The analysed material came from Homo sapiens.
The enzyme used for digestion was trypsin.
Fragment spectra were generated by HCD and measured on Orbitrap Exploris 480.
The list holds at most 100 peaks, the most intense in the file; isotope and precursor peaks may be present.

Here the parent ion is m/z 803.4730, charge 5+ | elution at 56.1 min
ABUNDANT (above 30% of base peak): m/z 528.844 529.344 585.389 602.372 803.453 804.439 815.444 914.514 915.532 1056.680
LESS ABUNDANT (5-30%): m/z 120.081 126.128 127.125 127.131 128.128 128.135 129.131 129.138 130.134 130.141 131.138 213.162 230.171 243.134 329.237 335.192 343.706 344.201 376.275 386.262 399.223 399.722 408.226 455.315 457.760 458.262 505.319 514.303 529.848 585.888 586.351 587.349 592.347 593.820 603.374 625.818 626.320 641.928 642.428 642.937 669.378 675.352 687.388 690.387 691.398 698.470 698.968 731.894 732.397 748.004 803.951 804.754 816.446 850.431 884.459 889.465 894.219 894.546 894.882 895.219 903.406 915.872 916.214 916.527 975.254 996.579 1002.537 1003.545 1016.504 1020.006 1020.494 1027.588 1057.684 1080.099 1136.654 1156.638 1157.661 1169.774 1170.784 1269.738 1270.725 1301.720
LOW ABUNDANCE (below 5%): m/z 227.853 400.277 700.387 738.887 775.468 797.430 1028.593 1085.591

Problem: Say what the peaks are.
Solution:
376.28,y1
505.32,y2
602.37,y3
1056.68,y5
528.84,y5++
1169.77,y6
585.39,y6++
641.93,y7++
698.47,y8++
748.00,y9++
329.24,b1
400.28,b2
687.39,b5
815.44,b6
914.51,b7
1027.59,b8
1156.64,b9
1269.74,b10
669.38,b5-H2O
797.43,b6-H2O
243.13,internal LE
455.32,internal PK(tmt)
889.47,internal PFK(tmt)GDD
120.08,imm F
230.17,cleaved tag
126.13,reporter ion
127.13,reporter ion
127.13,reporter ion
128.13,reporter ion
128.14,reporter ion
129.13,reporter ion
129.14,reporter ion
130.13,reporter ion
130.14,reporter ion
131.14,reporter ion
529.34,y5++ iso1
529.85,y5++ iso2
585.89,y6++ iso1
603.37,y3 iso1
642.43,y7++ iso1
698.97,y8++ iso1
816.45,b6 iso1
1028.59,b8 iso1
1057.68,y5 iso1
1170.78,y6 iso1

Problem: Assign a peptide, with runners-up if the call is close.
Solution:
  (tmt)-VAEGTQVLELPFK(tmt)GDDITM(ox)VLILPK(tmt)PEK(tmt) (0.99)